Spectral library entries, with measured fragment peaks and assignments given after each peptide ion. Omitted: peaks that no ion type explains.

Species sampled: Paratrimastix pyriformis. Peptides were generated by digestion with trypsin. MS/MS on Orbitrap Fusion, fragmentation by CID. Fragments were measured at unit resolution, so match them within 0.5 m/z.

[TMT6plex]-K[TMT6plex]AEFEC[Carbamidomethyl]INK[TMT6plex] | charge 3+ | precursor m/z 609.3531
329.86	7	b2++
376.31	23	y1
394.30	74	b3++
467.77	24	b4++
490.24	81	y2
491.18	9	y2 isotope
532.38	90	b5++
603.49	100	y3
612.41	8	b6++
668.87	49	b7++
726.22	53	b8++
763.46	44	y4
787.58	9	b3
892.67	16	y5
1039.52	18	y6
1063.65	11	b5
Confidence in the match: firm, 99%

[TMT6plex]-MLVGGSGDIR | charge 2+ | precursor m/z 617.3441
175.17	2	y1
271.11	2	y2-NH3
288.19	60	y2
361.22	3	b1
474.22	4	b2
573.34	6	b3
608.24	5	p-H2O++
760.26	3	y8
774.42	2	b6
873.47	4	y9
946.57	100	b8
1059.60	3	b9
Confidence in the match: firm, 99%

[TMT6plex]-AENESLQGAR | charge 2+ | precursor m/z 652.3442
286.12	12	y3-NH3
301.20	22	b1
402.21	10	a2
430.24	42	b2
544.21	37	y5 or b3
631.23	100	y6
643.29	94	p-H2O++
673.22	66	b4
742.29	19	b5-H2O or y7-H2O
760.25	48	y7
845.44	10	a6
855.25	20	b6-H2O
873.25	30	b6
874.26	52	y8
875.37	8	y8 isotope
1001.49	55	b7
1003.41	36	y9
1058.36	22	b8
1129.54	32	b9
Confidence in the match: firm, 99%

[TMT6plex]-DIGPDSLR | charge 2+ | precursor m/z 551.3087
175.15	9	y1
345.21	29	b1
358.16	3	y3-NH3
375.30	81	y3
376.20	6	y3 isotope
430.31	5	a2
458.29	11	b2
473.17	2	y4-NH3
515.27	13	b3
542.26	14	p-H2O++
587.31	3	y5
644.31	13	y6
727.44	100	b5
757.39	30	y7
796.38	6	b6-H2O
814.42	13	b6
909.51	4	b7-H2O
927.57	11	b7
Confidence in the match: firm, 99%

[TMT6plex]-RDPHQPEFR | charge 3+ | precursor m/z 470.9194
175.19	4	y1
193.85	4	b1++
251.38	31	b2++
322.25	52	y2
368.57	9	b4++
407.41	10	y6++
432.42	18	b5++
455.89	56	y7++
481.03	3	b6++
484.28	16	b2-NH3
501.35	38	b2
502.43	7	b2 isotope
545.48	100	b7++
548.29	22	y4
549.35	7	y4 isotope
619.10	12	b8++
659.29	4	y5-NH3
676.30	14	y5
677.32	4	y5 isotope
910.39	11	y7
911.42	7	y7 isotope
Confidence in the match: firm, 99%

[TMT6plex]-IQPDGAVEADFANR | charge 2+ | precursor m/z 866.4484
315.34	14	a1
343.27	28	b1
471.32	76	b2
472.36	17	b2 isotope
507.29	100	y4
508.36	38	y4 isotope
683.40	78	b4
684.36	44	b4 isotope
693.14	16	y6
811.37	12	b6
910.52	11	b7
1039.49	22	b8
1040.52	12	b8 isotope
1049.49	66	y10
1225.71	53	b10
1261.67	40	y12
1372.69	20	b11
Confidence in the match: firm, 99%